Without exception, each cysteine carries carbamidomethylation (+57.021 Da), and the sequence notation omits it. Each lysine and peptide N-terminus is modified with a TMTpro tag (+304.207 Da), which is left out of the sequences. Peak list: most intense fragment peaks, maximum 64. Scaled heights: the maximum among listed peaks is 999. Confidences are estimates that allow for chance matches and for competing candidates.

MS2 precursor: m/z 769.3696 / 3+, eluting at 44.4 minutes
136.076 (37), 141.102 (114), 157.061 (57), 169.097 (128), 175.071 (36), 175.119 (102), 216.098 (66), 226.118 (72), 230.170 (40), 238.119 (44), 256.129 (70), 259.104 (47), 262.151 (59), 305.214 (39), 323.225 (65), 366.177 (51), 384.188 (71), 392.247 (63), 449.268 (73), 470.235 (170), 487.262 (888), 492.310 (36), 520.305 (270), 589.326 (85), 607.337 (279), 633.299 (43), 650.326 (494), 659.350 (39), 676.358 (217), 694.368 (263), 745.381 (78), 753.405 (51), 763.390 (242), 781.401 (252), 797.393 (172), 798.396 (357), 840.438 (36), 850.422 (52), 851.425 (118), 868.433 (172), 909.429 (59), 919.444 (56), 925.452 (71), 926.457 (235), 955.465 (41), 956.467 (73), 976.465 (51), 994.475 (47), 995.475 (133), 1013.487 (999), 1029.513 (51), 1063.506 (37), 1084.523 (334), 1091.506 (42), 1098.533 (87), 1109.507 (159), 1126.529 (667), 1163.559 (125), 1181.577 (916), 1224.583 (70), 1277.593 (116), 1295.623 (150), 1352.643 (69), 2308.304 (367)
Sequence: SGASSSSSGNPASQFYPQSR (confident)
PTMs: only the fixed ones
Molecular formula: C90[13C]7H149N27[15N]2O36
Monoisotopic mass: 2305.0896 Da
Matched intensity: 57%
Bonds covered: 15 of 19
Source protein: Kinesin-like protein (Kif3b, A0ABK0LAF7)
Residues: 723-742
Protein's organism: Rattus norvegicus
Precursor neutral mass: 2305.087 Da
Order not shown by the fragments: G9-N10, P11-S13, P17-Q18
Peak assignments: 136.076 immonium Y; 141.102 internal PA-28; 157.061 internal SS-18; 169.097 internal PA; 175.071 internal SS; 175.119 y1; 216.098 internal SQ; 226.118 internal PQ; 238.119 internal PAS-18; 256.129 internal PAS; 259.104 internal SGN; 262.151 y2; 305.214 cleaved tag; 384.188 internal PASQ; 392.247 b1; 449.268 b2; 470.235 y4-17; 487.262 y4; 492.310 a3; 520.305 b3; 589.326 b4-18; 607.337 b4; 633.299 y5-17; 650.326 y5; 676.358 b5-18; 694.368 b5; 753.405 a6; 763.390 b6-18; 781.401 b6; 797.393 y6; 840.438 a7; 850.422 b7-18; 868.433 b7; 925.452 y7; 955.465 b8; 994.475 b9-18; 1098.533 a10; 1109.507 b10-17; 1126.529 b10; 1277.593 b12-17

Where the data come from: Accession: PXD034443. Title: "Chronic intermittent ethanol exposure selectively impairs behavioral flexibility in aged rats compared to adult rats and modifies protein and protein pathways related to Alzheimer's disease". Sampled organism(s): Rattus norvegicus. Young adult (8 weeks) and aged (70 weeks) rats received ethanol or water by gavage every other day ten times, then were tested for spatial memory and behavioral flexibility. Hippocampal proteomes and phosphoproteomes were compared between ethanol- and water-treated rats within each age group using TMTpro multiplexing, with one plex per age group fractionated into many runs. The sample: material: hippocampus; time: aged (70 weeks old at start); tmt mix: ethanol gavage and water gavage rats; fraction: 22. The peptides result from digestion with trypsin. Recorded on Q Exactive HF.